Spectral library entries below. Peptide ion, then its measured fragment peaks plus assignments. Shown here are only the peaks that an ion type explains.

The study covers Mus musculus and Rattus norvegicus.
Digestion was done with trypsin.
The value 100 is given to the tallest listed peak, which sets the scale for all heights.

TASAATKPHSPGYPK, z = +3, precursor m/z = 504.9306
110.071 (6) [immonium H]
129.102 (50) [y1-18]
130.087 (3) [y1-17]
131.081 (12) [int. AS-28]
136.076 (4) [immonium Y]
145.097 (100) [a2]
147.113 (8) [y1]
159.076 (13) [int. AS]
173.092 (49) [b2]
212.102 (4) [int. ASA-18]
212.140 (4) [int. TK-18]
226.155 (10) [y2-18]
230.113 (9) [int. ASA]
230.150 (14) [int. TK]
235.117 (5) [int. PH]
242.113 (7) [b3-18]
244.165 (47) [y2]
260.124 (6) [b3]
313.150 (8) [b4-18]
331.161 (9) [b4]
384.190 (4) [b5-18]
393.199 (3) [y7^2]
441.725 (9) [y8^2]
556.297 (8) [y10^2]
561.302 (20) [y5]
562.298 (4) [y5 13C]
582.817 (3) [y11-18^2]
591.813 (16) [y11^2]
627.334 (11) [y12^2]
639.291 (6) [int. PHSPGY]
648.326 (12) [y6]
661.846 (5) [y13-18^2]
670.850 (39) [y13^2]
706.364 (5) [y14^2]
785.392 (4) [y7]
864.433 (5) [y8-18]
882.442 (46) [y8]
1111.576 (3) [y10]
Match probability: 99%

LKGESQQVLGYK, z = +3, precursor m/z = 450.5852
101.071 (24) [immonium Q]
102.055 (12) [immonium E]
129.102 (100) [y1-18]
130.086 (29) [y1-17]
136.075 (39) [immonium Y]
147.113 (45) [y1]
171.113 (5) [int. LG]
187.070 (5) [int. GE]
213.159 (5) [int. VL]
216.097 (6) [int. SQ]
242.186 (10) [b2]
270.180 (5) [int. VLG]
310.176 (14) [y2]
322.178 (8) [b6^2]
367.197 (43) [y3]
386.199 (5) [b7^2]
428.250 (6) [b4]
433.243 (7) [int. VLGY]
480.279 (58) [y4]
515.284 (5) [b5]
579.349 (23) [y5]
602.315 (5) [b11^2]
643.337 (9) [b6]
690.374 (12) [y6-17]
707.409 (11) [y6]
754.365 (5) [b7-17]
771.393 (7) [b7]
Match probability: 99%

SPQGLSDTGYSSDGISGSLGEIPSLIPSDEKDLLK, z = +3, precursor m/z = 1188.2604
101.071 (9) [immonium Q]
136.076 (3) [immonium Y]
147.113 (4) [y1]
157.097 (7) [a2]
167.080 (5) [b2-18]
185.092 (8) [b2]
226.118 (5) [int. PQ]
280.165 (10) [int. IPS-18]
298.175 (23) [int. IPS]
299.173 (3) [int. QGL]
300.154 (7) [int. LGE]
313.150 (3) [b3]
370.170 (9) [b4]
373.280 (3) [y3]
411.259 (13) [int. IPSL]
455.260 (10) [a5]
465.244 (3) [b5-18]
483.255 (14) [b5]
522.780 (12) [y9^2]
557.262 (4) [int. PSDEK]
570.287 (5) [b6]
579.320 (3) [y10^2]
672.282 (4) [int. PSDEKD]
685.312 (8) [b7]
727.907 (29) [y13^2]
745.444 (7) [y6]
784.448 (6) [y14^2]
786.359 (7) [b8]
843.377 (5) [b9]
947.493 (3) [y8]
988.426 (6) [b10-18]
1006.441 (14) [b10]
1026.545 (4) [y9-18]
1044.553 (100) [y9]
1075.479 (4) [b11-18]
1093.470 (5) [b11]
1157.639 (15) [y10]
1295.538 (7) [b13]
1352.553 (9) [b14]
1357.745 (6) [y12]
1436.800 (4) [y13-18]
1447.621 (5) [b15-18]
1454.806 (77) [y13]
1465.633 (13) [b15]
1540.748 (4) [y30^2]
1567.907 (5) [y14]
1678.698 (3) [b18-18]
1753.967 (5) [y16]
Match probability: 95%

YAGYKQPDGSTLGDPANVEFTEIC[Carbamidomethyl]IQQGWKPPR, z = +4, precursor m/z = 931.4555
136.075 (59) [immonium Y]
141.102 (11) [int. PA-28]
169.097 (10) [int. PA]
175.119 (14) [y1]
187.145 (8) [int. TL-28]
207.112 (42) [a2]
215.140 (7) [int. TL]
235.107 (32) [b2]
272.171 (8) [y2]
283.138 (20) [b5-18^2]
286.142 (7) [int. LGD]
292.130 (15) [b3]
369.223 (100) [y3]
382.207 (11) [int. PANV]
427.196 (11) [a4]
455.194 (8) [b4]
497.315 (14) [y4]
511.251 (9) [int. PANVE]
575.759 (15) [b11-18^2]
693.341 (8) [b6-18]
711.340 (26) [b6]
740.419 (13) [y6]
756.396 (7) [y12^2]
757.385 (27) [y19^3]
806.922 (10) [y13^2]
868.483 (10) [y7]
880.445 (22) [y14^2]
909.425 (12) [b18-17^2]
923.436 (8) [b8]
944.967 (28) [y15^2]
980.438 (11) [b9]
994.505 (21) [y16^2]
996.538 (17) [y8]
1049.488 (18) [b10-18]
1051.526 (25) [y17^2]
1087.036 (12) [y18^2]
1109.626 (9) [y9]
1127.074 (8) [y19-17^2]
1135.573 (81) [y19^2]
1150.516 (17) [b11-18]
1168.527 (17) [b11]
1193.082 (14) [y20^2]
1221.593 (44) [y21^2]
1269.646 (22) [y10]
1382.752 (13) [y11]
1453.651 (19) [b14]
1454.673 (9) [b14 13C]
1506.742 (8) [y27^2]
1511.795 (10) [y12]
1612.849 (8) [y13]
1759.906 (8) [y14]
Match probability: 99%

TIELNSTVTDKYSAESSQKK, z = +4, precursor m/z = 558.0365
101.071 (8) [immonium Q]
102.055 (4) [immonium E]
129.102 (20) [y1-18]
130.086 (3) [y1-17]
136.075 (8) [immonium Y]
147.113 (6) [y1]
173.128 (3) [int. TV-28]
174.087 (2) [int. NS-28]
183.113 (2) [int. TV-18]
187.143 (100) [a2]
197.128 (12) [b2-18]
201.123 (3) [int. TV]
202.082 (3) [int. NS]
215.139 (40) [b2]
225.123 (5) [int. IE-18]
228.134 (3) [int. LN]
243.133 (9) [int. IE]
244.130 (4) [int. DK]
275.208 (3) [y2]
344.182 (5) [b3]
345.177 (3) [y6-17^2]
490.294 (3) [y4]
577.328 (11) [y5]
578.306 (7) [y10^2]
635.813 (5) [y11^2]
677.332 (3) [y12-18^2]
686.339 (18) [y12^2]
706.366 (7) [y6]
726.872 (3) [b13^2]
735.874 (17) [y13^2]
777.397 (7) [y7]
786.397 (11) [y14^2]
829.913 (13) [y15^2]
864.438 (13) [y8]
877.927 (2) [y16-18^2]
878.423 (3) [y16-17^2]
886.929 (15) [y16^2]
1027.500 (11) [y9]
1270.634 (2) [y11]
1371.661 (3) [y12]
Match probability: 99%